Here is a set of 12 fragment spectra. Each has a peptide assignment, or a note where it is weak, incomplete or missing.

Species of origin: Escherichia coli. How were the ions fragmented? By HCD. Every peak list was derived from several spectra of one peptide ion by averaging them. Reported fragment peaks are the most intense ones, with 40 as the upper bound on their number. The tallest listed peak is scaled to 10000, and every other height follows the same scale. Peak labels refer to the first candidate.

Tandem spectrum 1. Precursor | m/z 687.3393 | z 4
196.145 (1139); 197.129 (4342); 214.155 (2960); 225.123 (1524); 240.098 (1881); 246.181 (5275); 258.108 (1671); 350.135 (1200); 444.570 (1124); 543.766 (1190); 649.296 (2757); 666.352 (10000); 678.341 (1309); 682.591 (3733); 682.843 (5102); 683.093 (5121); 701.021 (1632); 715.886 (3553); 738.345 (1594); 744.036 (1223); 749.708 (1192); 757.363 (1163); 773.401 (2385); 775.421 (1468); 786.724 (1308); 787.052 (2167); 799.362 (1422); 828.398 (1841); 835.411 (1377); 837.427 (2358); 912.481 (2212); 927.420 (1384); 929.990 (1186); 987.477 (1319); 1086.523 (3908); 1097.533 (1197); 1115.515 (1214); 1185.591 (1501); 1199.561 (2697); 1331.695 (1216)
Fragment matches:
- y(2), 246.181
- y(12), 1331.695
- y(12)++, 666.352
- y(12)+++, 444.570
- y(13)++, 715.886
- y(14)++, 773.401
- y(15)++, 837.427
- parent-H2O++++, 682.843
- internal-VP, 197.129
- internal-EQ-H2O, 240.098
- internal-EQ, 258.108
- parent-H2O++++ iso1, 683.093
Candidates:
1. [Carboxymethyl]-QLEQEQMKQDVPSFRPGDTVEVK - fairly confident, 90%
Formula: C117H188N32O42S; Order not fixed by the main ion series: Q1-K8, P12-E21, V22-K23

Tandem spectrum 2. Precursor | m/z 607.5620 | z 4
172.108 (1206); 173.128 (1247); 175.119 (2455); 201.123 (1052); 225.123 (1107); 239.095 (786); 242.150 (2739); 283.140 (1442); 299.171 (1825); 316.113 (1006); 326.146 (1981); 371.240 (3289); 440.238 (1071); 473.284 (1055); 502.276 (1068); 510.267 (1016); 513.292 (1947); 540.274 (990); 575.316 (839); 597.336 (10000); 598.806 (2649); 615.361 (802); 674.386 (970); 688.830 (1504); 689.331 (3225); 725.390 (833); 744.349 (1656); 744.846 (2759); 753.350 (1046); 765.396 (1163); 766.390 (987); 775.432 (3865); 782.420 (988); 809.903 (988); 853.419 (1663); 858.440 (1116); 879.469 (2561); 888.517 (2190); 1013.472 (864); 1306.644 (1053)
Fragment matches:
- y(1), 175.119
- y(3), 371.240
- y(5), 597.336
- y(5)++, 299.171
- y(6), 725.390
- y(7), 782.420
- y(8), 879.469
- y(8)++, 440.238
- y(10)++, 540.274
- y(7)-NH3, 765.396
- internal-PGQ, 283.140
- internal-ADE, 316.113
- y(7)-NH3 iso1, 766.390
Candidates:
1. [Carboxymethyl]-LQADEVQLHQKEAPGQPEPVR - fairly confident, 90%
Formula: C104H167N31O36; Order not fixed by the main ion series: L1-K11, E12-A13, P17-E18, P19-V20

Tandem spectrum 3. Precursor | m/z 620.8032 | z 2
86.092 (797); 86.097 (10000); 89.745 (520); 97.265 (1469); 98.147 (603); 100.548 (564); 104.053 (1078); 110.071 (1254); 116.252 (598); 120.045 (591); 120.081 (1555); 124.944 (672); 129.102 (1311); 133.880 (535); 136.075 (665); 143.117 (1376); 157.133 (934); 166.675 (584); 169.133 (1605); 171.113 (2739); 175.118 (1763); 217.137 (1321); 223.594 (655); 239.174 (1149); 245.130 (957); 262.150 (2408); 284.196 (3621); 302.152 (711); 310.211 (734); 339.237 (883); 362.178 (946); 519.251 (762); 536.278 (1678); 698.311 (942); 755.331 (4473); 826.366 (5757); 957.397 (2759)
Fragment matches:
- y(1), 175.118
- y(2), 262.150
- y(4), 519.251
- y(5), 698.311
- y(6), 755.331
- y(7), 826.366
- b(2), 171.113
- b(3), 284.196
- a(2), 143.117
- internal-LM-CO, 217.137
- internal-LM, 245.130
- internal-GLM, 302.152
- imm(L/I), 86.097
- imm(M), 104.053
- imm(Y), 136.075
Candidates:
1. LGLMAGY[Oxidation]QESR - confident, 99%
Formula: C52H85N15O18S; Order not fixed by the main ion series: L1-G2, Q8-E9

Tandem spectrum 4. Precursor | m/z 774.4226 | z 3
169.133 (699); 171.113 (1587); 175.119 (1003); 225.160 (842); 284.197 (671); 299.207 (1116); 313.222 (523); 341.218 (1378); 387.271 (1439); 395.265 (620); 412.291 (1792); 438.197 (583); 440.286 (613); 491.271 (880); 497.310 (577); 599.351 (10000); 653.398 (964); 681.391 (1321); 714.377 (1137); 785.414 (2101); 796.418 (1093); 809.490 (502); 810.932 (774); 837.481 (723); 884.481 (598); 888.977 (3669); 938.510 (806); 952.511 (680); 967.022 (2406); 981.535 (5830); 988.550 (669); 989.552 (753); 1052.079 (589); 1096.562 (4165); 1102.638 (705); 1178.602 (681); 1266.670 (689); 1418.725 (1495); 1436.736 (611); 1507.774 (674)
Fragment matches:
- y(1), 175.119
- y(3), 387.271
- y(5), 599.351
- y(6), 714.377
- y(7), 785.414
- y(8), 884.481
- y(9), 981.535
- y(9)++, 491.271
- y(10), 1096.562
- y(12), 1266.670
- b(2), 171.113
- b(3), 284.197
- b(4), 341.218
- b(5), 440.286
- b(6), 497.310
- y(11)-NH3, 1178.602
- a(4), 313.222
- a(5), 412.291
Candidates:
1. LGLGVGVIASM[Carbamidomethyl]AVDPVADPDLVR - fairly confident, 95%
Formula: C102H173N27O32S; Order not fixed by the main ion series: L1-G2, V7-M11, A12-V13, P19-D20, L21-V22

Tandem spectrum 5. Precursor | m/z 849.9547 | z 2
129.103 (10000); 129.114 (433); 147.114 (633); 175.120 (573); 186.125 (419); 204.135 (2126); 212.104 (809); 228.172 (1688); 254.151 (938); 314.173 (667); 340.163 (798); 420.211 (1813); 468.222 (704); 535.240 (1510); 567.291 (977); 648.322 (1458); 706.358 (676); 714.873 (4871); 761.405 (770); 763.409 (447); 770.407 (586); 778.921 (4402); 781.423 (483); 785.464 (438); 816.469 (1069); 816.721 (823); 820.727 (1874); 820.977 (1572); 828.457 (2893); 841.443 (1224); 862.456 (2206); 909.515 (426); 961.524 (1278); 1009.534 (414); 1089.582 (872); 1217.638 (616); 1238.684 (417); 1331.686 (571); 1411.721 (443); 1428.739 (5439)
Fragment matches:
- y(1), 147.114
- y(2), 204.135
- y(4), 420.211
- y(5), 535.240
- y(6), 648.322
- y(7), 761.405
- y(8), 862.456
- y(9), 961.524
- y(10), 1089.582
- y(11), 1217.638
- y(12), 1331.686
- y(13), 1428.739
- y(13)++, 714.873
- y(14)++, 778.921
- y(1)-H2O, 129.103
- y(2)-H2O, 186.125
- y(13)-NH3, 1411.721
- y(13)-NH3++, 706.358
- y(14)-NH3++, 770.407
- b(2)-NH3, 254.151
- parent-NH3++, 841.443
- internal-PN, 212.104
- internal-PNQ, 340.163
- internal-PNQQ, 468.222
- internal-PNQQV, 567.291
Candidates:
1. [Carbamyl]-VKPNQQVTIIDSEGK - fairly confident, 95%
Formula: C72H123N21O26; Order not fixed by the main ion series: S12-E13

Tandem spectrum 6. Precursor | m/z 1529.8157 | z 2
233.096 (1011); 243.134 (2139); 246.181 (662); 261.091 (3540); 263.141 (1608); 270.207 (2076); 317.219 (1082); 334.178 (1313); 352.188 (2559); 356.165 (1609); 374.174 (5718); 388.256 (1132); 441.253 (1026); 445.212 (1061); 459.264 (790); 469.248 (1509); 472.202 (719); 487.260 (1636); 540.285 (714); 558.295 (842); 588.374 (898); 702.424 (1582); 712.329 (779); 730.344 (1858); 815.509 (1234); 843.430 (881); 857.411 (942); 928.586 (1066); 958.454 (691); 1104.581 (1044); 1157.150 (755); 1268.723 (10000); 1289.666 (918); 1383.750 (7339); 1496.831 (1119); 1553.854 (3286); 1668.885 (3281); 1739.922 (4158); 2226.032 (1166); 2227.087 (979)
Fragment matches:
- y(2), 246.181
- y(3), 317.219
- y(4), 388.256
- y(6), 588.374
- y(9), 928.586
- y(12), 1268.723
- y(13), 1383.750
- y(14), 1496.831
- y(15), 1553.854
- y(16), 1668.885
- y(17), 1739.922
- internal-EL, 243.134
Candidates:
1. KLQQYREM[Oxidation]LIADGIDPNELLNSLAAVK - confident, 99%
Formula: C134H224N36O43S; Order not fixed by the main ion series: K1-I10, P16-E18, L19-N21, S22-L23, V26-K27

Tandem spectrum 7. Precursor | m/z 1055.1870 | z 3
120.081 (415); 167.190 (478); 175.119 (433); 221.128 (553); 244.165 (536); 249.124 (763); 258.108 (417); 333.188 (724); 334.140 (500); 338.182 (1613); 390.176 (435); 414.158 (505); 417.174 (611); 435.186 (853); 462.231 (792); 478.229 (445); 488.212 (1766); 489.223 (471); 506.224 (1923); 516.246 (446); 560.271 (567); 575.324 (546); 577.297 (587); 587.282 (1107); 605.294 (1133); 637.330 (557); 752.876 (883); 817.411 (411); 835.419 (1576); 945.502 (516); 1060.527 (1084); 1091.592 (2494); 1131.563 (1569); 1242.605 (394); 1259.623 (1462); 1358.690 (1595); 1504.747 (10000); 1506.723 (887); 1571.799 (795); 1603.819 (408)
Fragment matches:
- y(1), 175.119
- y(3), 333.188
- y(4), 462.231
- y(8), 945.502
- y(9), 1060.527
- y(10), 1131.563
- b(7), 835.419
- y(11)-H2O, 1242.605
- b(7)-H2O, 817.411
- imm(F), 120.081
Candidates:
1. TETKDFLPGMLDATAGGVVQ[Deamidated]ADEQLLESAR - fairly confident, 90%
Formula: C135H219N35O50S; Order not fixed by the main ion series: T1-L7, P8-Q20, E23-L26, S28-A29

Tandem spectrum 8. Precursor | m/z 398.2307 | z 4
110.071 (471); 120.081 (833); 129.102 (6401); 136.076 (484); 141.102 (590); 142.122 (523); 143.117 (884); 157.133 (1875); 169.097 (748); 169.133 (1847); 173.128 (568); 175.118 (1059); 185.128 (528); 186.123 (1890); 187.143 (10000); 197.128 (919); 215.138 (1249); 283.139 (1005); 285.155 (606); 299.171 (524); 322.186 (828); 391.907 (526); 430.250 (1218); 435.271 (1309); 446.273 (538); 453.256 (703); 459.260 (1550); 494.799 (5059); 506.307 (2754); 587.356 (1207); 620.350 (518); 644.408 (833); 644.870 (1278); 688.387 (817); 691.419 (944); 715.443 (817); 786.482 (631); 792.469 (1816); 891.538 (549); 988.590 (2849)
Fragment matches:
- y(1), 175.118
- y(2), 322.186
- y(3), 435.271
- y(4), 506.307
- y(11)++, 644.870
- y(11)+++, 430.250
- y(12)++, 688.387
- y(12)+++, 459.260
- b(2), 215.138
- b(2)-H2O, 197.128
- a(2), 187.143
- imm(F), 120.081
Candidates:
1. TLSNGKPVTK[Carboxymethyl]ALFR - fairly confident, 90%
Formula: C71H120N20O21; Order not fixed by the main ion series: T1-L2, N4-K10

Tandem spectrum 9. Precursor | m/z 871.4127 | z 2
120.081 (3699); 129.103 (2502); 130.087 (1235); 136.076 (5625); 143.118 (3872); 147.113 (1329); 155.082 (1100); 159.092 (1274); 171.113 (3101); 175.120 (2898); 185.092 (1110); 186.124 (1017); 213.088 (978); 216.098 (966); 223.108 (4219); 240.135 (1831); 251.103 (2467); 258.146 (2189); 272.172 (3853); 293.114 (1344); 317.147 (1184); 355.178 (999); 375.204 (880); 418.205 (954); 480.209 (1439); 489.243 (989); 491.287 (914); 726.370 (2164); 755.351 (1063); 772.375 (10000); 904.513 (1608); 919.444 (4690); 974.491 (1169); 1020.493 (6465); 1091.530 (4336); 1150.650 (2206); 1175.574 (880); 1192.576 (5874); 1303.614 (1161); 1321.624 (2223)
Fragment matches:
- y(1), 175.120
- y(4), 418.205
- y(5), 489.243
- y(7), 772.375
- y(8), 919.444
- y(9), 1020.493
- y(10), 1091.530
- y(11), 1192.576
- y(12), 1321.624
- b(2), 171.113
- b(3), 258.146
- y(7)-NH3, 755.351
- y(12)-H2O, 1303.614
- b(3)-H2O, 240.135
- a(2), 143.118
- internal-SY-CO, 223.108
- internal-SY, 251.103
- internal-YE, 293.114
- internal-PWA, 355.178
- imm(F), 120.081
- imm(Y), 136.076
- imm(W), 159.092
Candidates:
1. GISYETATFPWAAS[Formyl]GR - confident, 99%
Formula: C79H112N20O25; Order not fixed by the main ion series: G1-I2, P10-W11, A13-G15

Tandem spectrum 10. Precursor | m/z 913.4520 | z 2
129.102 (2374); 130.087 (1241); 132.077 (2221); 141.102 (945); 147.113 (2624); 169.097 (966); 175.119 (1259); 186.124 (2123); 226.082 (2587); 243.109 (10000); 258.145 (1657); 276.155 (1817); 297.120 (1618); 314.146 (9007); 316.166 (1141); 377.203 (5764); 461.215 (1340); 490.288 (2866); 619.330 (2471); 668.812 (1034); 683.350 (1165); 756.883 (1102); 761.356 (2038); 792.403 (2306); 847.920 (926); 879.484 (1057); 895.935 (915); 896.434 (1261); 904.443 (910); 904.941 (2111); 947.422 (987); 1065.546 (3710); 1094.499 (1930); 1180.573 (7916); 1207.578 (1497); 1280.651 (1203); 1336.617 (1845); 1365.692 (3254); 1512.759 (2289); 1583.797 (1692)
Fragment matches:
- y(1), 147.113
- y(2), 276.155
- y(3), 377.203
- y(4), 490.288
- y(5), 619.330
- y(7), 879.484
- y(9), 1065.546
- y(11), 1365.692
- y(11)++, 683.350
- y(12), 1512.759
- y(12)++, 756.883
- y(13), 1583.797
- y(13)++, 792.403
- b(2), 243.109
- b(3), 314.146
- b(4), 461.215
- b(6), 761.356
- b(8), 947.422
- b(9), 1094.499
- b(10), 1207.578
- b(11), 1336.617
- b(11)++, 668.812
- y(1)-H2O, 129.102
- y(1)-NH3, 130.087
- y(2)-H2O, 258.145
- y(14)-NH3++, 847.920
- b(2)-NH3, 226.082
- b(3)-NH3, 297.120
- parent-H2O++, 904.443
- parent-NH3++, 904.941
Candidates:
1. NQAFK[Carboxymethyl]NGEFIEITEK - confident, 99%
Formula: C81H124N20O28; Order not fixed by the main ion series: N1-Q2, K5-N6, G7-E8

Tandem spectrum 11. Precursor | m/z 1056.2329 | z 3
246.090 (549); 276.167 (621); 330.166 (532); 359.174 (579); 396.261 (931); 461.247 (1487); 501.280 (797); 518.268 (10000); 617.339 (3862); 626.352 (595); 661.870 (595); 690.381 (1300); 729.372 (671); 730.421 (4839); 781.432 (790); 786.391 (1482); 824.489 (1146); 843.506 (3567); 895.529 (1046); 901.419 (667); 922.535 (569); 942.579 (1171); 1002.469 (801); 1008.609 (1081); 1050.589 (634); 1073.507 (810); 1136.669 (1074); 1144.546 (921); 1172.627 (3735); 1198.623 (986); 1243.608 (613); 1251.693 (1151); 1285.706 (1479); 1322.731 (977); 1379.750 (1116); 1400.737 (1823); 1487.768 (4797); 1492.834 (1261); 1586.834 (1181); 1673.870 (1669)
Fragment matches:
- y(2), 276.167
- y(4), 461.247
- y(5), 518.268
- y(6), 617.339
- y(7), 730.421
- y(8), 843.506
- y(9), 942.579
- y(11), 1172.627
- y(12), 1285.706
- y(13), 1400.737
- y(14), 1487.768
- y(15), 1586.834
- y(16), 1673.870
- b(3), 330.166
Candidates:
1. SIEPLK[Carboxymethyl]VALQDAGLSVSDIDDVILVGGQTR - fairly confident, 90%
Formula: C137H232N36O49; Order not fixed by the main ion series: S1-E3, P4-L14, G27-Q28, T29-R30

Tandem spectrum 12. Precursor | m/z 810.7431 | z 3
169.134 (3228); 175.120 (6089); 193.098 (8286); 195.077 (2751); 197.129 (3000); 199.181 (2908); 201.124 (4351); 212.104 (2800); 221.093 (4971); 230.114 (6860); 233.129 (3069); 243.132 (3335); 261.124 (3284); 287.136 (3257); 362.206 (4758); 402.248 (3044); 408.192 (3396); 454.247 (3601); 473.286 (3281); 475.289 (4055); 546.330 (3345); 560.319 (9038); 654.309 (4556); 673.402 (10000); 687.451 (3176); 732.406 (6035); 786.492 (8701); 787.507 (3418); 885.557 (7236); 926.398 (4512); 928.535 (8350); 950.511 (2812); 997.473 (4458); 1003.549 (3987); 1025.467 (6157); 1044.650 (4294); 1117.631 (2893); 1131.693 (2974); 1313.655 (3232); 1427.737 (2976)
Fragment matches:
- y(1), 175.120
- y(4), 402.248
- y(5), 473.286
- y(6), 560.319
- y(7), 673.402
- y(8), 786.492
- y(9), 885.557
- y(8) iso1, 787.507
Candidates:
1. GFS[Formyl]GEDATPALEGADVVLISAGVAR - tentative, 45%
2. [Formyl]-GFSGEDATPALEGADVVLISAGVAR - doubtful, 25%
3. GFSGEDAT[Formyl]PALEGADVVLISAGVAR - doubtful, 20%
Same sequence; the site is what is uncertain.